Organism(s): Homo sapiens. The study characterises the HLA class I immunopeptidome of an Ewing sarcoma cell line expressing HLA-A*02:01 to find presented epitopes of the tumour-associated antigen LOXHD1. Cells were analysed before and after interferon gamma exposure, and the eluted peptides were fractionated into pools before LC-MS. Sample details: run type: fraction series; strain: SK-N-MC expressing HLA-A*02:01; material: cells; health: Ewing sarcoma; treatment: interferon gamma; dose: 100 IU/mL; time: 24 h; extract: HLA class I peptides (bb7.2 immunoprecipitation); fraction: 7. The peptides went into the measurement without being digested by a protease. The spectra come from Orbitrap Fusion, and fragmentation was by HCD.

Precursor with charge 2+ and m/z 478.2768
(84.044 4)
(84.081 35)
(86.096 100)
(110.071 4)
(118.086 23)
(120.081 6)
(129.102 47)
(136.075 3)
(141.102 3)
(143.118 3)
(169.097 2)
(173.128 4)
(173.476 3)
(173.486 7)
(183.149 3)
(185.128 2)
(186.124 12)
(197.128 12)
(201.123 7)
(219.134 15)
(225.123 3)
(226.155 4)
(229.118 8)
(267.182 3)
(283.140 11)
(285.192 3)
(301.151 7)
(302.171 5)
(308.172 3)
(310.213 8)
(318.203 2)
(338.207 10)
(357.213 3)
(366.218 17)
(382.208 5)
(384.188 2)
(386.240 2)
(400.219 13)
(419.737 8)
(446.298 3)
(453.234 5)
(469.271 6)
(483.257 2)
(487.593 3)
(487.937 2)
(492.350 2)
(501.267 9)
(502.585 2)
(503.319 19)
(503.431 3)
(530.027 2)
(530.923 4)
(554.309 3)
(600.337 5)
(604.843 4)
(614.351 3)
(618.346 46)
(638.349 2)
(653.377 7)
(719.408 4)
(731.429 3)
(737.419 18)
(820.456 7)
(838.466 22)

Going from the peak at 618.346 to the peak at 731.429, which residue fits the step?
The residue mass of leucine or isoleucine (L/I) is 113.084, which matches the gap of 113.083.

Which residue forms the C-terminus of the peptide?
Valine, i.e. V.

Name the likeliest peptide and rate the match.
(pyro)-QLIDGKVTV
Match probability: 99%
Next best: none found

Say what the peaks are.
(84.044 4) [a1]
(84.081 35) [immonium K-NH3]
(86.096 100) [immonium L/I]
(110.071 4) [none]
(118.086 23) [y1]
(120.081 6) [none]
(129.102 47) [none]
(136.075 3) [none]
(141.102 3) [none]
(143.118 3) [none]
(169.097 2) [none]
(173.128 4) [none]
(173.476 3) [none]
(173.486 7) [none]
(183.149 3) [none]
(185.128 2) [none]
(186.124 12) [internal GK]
(197.128 12) [a2]
(201.123 7) [y2-H2O]
(219.134 15) [y2]
(225.123 3) [b2]
(226.155 4) [none]
(229.118 8) [internal ID]
(267.182 3) [none]
(283.140 11) [none]
(285.192 3) [internal GKV]
(301.151 7) [internal DGK]
(302.171 5) [none]
(308.172 3) [none]
(310.213 8) [a3]
(318.203 2) [y3]
(338.207 10) [b3]
(357.213 3) [y7-H2O++]
(366.218 17) [y7++]
(382.208 5) [none]
(384.188 2) [none]
(386.240 2) [internal GKVT]
(400.219 13) [internal DGKV]
(419.737 8) [b8++]
(446.298 3) [y4]
(453.234 5) [b4]
(469.271 6) [precursor-H2O++]
(483.257 2) [none]
(487.593 3) [none]
(487.937 2) [none]
(492.350 2) [none]
(501.267 9) [none]
(502.585 2) [none]
(503.319 19) [y5]
(503.431 3) [none]
(530.027 2) [none]
(530.923 4) [none]
(554.309 3) [none]
(600.337 5) [y6-H2O]
(604.843 4) [none]
(614.351 3) [none]
(618.346 46) [y6]
(638.349 2) [b6]
(653.377 7) [none]
(719.408 4) [b7-H2O]
(731.429 3) [y7]
(737.419 18) [b7]
(820.456 7) [b8-H2O]
(838.466 22) [b8]

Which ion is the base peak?
Ion immonium L/I is the peak at m/z 86.096: the immonium ion of leucine or isoleucine.